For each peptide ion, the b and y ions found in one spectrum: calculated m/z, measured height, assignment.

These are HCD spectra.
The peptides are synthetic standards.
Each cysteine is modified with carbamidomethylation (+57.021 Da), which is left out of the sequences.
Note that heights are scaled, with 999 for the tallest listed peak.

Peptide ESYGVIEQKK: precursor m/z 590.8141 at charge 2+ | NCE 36
[
147.113 = 145 (y1)
217.082 = 178 (b2)
275.208 = 294 (y2)
323.200 = 50 (y5++)
372.734 = 59 (y6++)
380.145 = 16 (b3)
401.245 = 145 (y7++)
403.266 = 275 (y3)
437.167 = 62 (b4)
482.777 = 156 (y8++)
526.293 = 61 (y9++)
532.309 = 459 (y4)
536.235 = 31 (b5)
645.393 = 999 (y5)
649.319 = 6 (b6)
744.461 = 241 (y6)
801.483 = 963 (y7)
964.546 = 240 (y8)
1051.578 = 49 (y9)
]

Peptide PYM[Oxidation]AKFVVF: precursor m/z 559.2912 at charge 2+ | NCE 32
[
166.086 = 999 (y1)
261.123 = 432 (b2)
265.155 = 542 (y2)
377.683 = 218 (b6++)
408.159 = 476 (b3)
427.217 = 554 (b7++)
476.752 = 97 (b8++)
479.196 = 323 (b4)
607.291 = 411 (b5)
639.386 = 39 (y5)
710.424 = 120 (y6)
754.359 = 388 (b6)
853.428 = 682 (b7)
857.459 = 213 (y7)
952.496 = 159 (b8)
1020.522 = 126 (y8)
]

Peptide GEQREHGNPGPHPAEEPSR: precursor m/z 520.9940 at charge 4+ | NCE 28
[
175.119 = 26 (y1)
187.071 = 35 (b2)
359.204 = 116 (y3)
369.170 = 119 (b6++)
391.860 = 74 (y11+++)
393.193 = 999 (y7++)
397.681 = 67 (b7++)
432.866 = 150 (b12+++)
454.702 = 336 (b8++)
465.217 = 21 (b13+++)
471.231 = 14 (b4)
488.246 = 65 (y4)
488.896 = 126 (b14+++)
494.568 = 19 (y14+++)
503.228 = 26 (b9++)
510.249 = 43 (y9++)
531.739 = 194 (b10++)
531.910 = 60 (b15+++)
538.760 = 48 (y10++)
574.924 = 71 (b16+++)
580.266 = 90 (b11++)
587.286 = 500 (y11++)
589.615 = 29 (y16+++)
600.274 = 33 (b5)
617.289 = 244 (y5)
632.302 = 135 (y17+++)
636.286 = 25 (b18+++)
644.307 = 44 (y12++)
648.795 = 736 (b12++)
672.818 = 159 (y13++)
688.326 = 164 (y6)
737.333 = 40 (b6)
785.379 = 253 (y7)
794.354 = 17 (b7)
908.397 = 85 (b8)
1062.471 = 23 (b10)
]

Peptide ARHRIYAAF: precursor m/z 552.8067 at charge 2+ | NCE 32
[
166.086 = 772 (y1)
228.146 = 236 (b2)
237.123 = 354 (y2)
261.156 = 204 (b4++)
434.749 = 232 (b7++)
470.267 = 358 (b8++)
740.409 = 175 (y6)
877.468 = 999 (y7)
]

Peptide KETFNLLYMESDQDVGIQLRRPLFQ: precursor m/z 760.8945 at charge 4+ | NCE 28
[
147.076 = 314 (y1)
294.145 = 36 (y2)
310.656 = 17 (b5++)
359.193 = 17 (b3)
367.198 = 55 (b6++)
423.740 = 95 (b7++)
505.271 = 72 (b8++)
506.261 = 45 (b4)
614.370 = 190 (y10++)
620.304 = 181 (b5)
635.313 = 33 (b10++)
663.904 = 355 (y11++)
678.014 = 26 (y17+++)
721.417 = 303 (y12++)
732.369 = 28 (y18+++)
733.388 = 561 (b6)
785.447 = 428 (y13++)
842.960 = 383 (y14++)
846.472 = 527 (b7)
886.476 = 999 (y15++)
928.478 = 30 (y23+++)
950.997 = 862 (y16++)
1009.535 = 321 (b8)
1016.518 = 584 (y17++)
1098.049 = 579 (y18++)
1140.576 = 68 (b9)
]

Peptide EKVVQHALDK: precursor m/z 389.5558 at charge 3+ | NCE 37
[
147.113 = 876 (y1)
262.140 = 999 (y2)
375.224 = 387 (y3)
405.727 = 197 (y7++)
446.261 = 709 (y4)
583.320 = 474 (y5)
711.378 = 247 (y6)
]

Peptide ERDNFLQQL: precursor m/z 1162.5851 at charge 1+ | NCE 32
[
260.160 = 150 (y2)
286.151 = 220 (b2)
388.219 = 182 (y3)
401.178 = 712 (b3)
515.221 = 221 (b4)
662.289 = 159 (b5)
775.373 = 242 (b6)
903.432 = 456 (b7)
1031.490 = 704 (b8)
1033.542 = 999 (y8)
]